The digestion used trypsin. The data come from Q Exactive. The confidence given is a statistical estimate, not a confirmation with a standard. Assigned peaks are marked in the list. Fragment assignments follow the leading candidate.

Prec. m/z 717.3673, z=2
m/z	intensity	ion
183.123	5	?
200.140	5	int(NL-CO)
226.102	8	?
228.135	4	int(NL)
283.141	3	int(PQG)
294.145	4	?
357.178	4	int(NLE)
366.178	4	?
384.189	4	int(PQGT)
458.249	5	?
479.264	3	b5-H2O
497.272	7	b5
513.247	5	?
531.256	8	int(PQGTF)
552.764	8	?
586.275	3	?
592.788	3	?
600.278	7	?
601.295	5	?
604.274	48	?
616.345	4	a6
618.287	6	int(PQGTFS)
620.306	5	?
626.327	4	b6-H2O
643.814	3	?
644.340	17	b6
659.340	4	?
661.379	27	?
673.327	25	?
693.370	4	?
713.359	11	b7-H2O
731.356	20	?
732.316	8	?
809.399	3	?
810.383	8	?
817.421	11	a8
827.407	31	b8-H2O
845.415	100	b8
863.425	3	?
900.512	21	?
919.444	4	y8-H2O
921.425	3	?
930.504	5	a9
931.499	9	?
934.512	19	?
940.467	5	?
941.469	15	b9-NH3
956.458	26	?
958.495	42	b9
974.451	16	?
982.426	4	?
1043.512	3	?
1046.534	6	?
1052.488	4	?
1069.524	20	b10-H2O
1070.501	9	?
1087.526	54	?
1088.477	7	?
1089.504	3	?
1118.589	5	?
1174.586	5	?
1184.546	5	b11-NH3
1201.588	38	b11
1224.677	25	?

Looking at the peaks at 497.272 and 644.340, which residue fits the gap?
A residue mass of 147.068, that of phenylalanine (F), matches the observed gap of 147.068.

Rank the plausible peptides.
1. IPQGTFSNLENLT (prob. 98%)

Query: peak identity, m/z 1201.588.
The m/z 1201.588 peak is b11, meaning the first 11 residues (IPQGTFSNLEN), charge 1+.

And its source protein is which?
Keratocan (Kera, O35367), residues 158 to 170.

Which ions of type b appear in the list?
b5, b6, b8, b9 and b11.